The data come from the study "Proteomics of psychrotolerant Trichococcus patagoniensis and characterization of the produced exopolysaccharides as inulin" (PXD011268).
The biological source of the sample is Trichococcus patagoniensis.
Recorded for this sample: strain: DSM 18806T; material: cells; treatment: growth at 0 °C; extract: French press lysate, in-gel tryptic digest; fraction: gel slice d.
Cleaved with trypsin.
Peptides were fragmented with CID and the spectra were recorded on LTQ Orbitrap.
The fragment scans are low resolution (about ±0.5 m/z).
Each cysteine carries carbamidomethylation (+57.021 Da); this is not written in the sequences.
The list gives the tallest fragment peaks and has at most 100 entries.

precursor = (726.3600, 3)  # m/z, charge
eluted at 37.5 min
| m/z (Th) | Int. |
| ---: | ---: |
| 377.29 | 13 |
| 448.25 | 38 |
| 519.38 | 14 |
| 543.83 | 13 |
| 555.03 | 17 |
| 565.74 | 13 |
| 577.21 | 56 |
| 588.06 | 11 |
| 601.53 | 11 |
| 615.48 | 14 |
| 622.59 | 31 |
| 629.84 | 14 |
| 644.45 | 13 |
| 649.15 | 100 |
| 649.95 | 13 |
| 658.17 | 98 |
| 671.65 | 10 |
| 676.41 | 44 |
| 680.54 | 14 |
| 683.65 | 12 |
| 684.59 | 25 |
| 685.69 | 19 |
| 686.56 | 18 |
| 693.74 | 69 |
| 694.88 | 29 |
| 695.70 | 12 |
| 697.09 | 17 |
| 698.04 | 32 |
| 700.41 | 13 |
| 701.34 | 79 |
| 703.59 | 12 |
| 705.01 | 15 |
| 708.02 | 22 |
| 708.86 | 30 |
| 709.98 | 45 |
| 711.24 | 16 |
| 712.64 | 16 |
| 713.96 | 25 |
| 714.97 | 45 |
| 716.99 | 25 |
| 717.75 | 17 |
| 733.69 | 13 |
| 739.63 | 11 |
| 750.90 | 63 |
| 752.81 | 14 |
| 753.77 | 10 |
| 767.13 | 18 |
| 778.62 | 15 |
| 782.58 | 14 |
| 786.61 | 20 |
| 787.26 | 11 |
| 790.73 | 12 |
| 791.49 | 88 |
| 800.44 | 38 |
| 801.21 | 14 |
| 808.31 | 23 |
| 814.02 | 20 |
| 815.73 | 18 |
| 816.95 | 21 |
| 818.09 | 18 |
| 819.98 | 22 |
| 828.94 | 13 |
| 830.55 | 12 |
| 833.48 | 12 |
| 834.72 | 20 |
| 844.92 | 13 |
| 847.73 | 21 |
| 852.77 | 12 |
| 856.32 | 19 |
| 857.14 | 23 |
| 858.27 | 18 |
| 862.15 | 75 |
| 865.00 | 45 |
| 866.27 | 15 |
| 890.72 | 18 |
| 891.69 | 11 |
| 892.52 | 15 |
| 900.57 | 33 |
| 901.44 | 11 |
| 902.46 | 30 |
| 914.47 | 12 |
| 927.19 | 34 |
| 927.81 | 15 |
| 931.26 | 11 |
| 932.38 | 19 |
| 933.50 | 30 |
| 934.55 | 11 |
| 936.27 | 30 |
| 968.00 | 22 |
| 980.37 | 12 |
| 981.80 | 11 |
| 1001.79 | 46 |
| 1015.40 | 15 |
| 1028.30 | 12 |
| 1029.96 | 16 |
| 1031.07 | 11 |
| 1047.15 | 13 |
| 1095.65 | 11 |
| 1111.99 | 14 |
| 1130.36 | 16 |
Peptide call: EIAETKMVDLNAADVEAAMR
Match confidence: 99%
Modifications: none
Molecular formula: C90H153N25O33S2
Calculated mass: 2176.0504 Da
Precursor mass error: +3.6 ppm
Cleavages seen: 10 of 19
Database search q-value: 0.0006
Source protein: Large ribosomal subunit protein uL11 (rplK, A0A2T5IJA7)
Measured neutral mass: 2176.058 Da
Order not shown by the fragments: E1-I2, A3-V8, D9-N11, A18-M19
Marked peaks:
m/z 658.17: b12^2
m/z 791.49: y7
m/z 693.74: b13^2
m/z 577.21: y5
m/z 1001.79: b19^2
m/z 676.41: y6
m/z 448.25: y4
m/z 933.50: y9
m/z 902.46: b8
m/z 968.00: y18^2
m/z 377.29: y3
m/z 934.55: y9+i